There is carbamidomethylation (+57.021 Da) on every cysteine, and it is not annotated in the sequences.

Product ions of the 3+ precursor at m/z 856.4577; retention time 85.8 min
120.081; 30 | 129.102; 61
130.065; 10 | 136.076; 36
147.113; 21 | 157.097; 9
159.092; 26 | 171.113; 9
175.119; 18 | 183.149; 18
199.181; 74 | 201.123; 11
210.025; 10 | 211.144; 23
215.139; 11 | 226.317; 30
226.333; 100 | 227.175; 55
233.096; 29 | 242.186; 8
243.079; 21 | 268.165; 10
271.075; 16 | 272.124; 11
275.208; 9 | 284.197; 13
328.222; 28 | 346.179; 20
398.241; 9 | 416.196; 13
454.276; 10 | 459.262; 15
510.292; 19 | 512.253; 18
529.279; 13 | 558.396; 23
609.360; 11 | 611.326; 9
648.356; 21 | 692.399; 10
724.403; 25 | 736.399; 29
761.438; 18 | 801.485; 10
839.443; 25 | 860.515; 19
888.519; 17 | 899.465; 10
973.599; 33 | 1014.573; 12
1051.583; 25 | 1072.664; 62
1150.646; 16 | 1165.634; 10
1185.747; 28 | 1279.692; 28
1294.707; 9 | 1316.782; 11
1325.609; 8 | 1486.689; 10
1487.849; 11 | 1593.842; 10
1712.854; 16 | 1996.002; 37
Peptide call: IITMLPSSMNSIEVYSGAN(+0.98)GILKK - 0.85
PTMs: deamidation on N19
Mass error: +4.9 ppm
Bonds covered: 13 of 23
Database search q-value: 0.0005
From protein: 3-hydroxyisobutyrate dehydrogenase, mitochondrial (Hibadh, P29266)
Organism: Rattus norvegicus
Measured neutral mass: 2566.351 Da
Annotated peaks: 199.18 -> a2, 129.10 -> y1-H2O, 227.18 -> b2, 1996.00 -> y19, 136.08 -> immonium Y, 328.22 -> b3, 1279.69 -> y12, 1051.58 -> y10, 558.40 -> y5, 147.11 -> y1, 346.18 -> int ITM, 888.52 -> y9, 1150.65 -> y11, 459.26 -> b4, 284.20 -> int GIL, 272.12 -> int PSS, 801.49 -> y8, 1593.84 -> y15, 275.21 -> y2

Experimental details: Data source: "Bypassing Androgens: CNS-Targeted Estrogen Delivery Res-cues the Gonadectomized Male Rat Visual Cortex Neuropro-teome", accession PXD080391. Sample from Rattus norvegicus. Sample conditions: strain: Brown Norway; material: visual cortex. For digestion, trypsin was used. Source instrument: Orbitrap Exploris 480.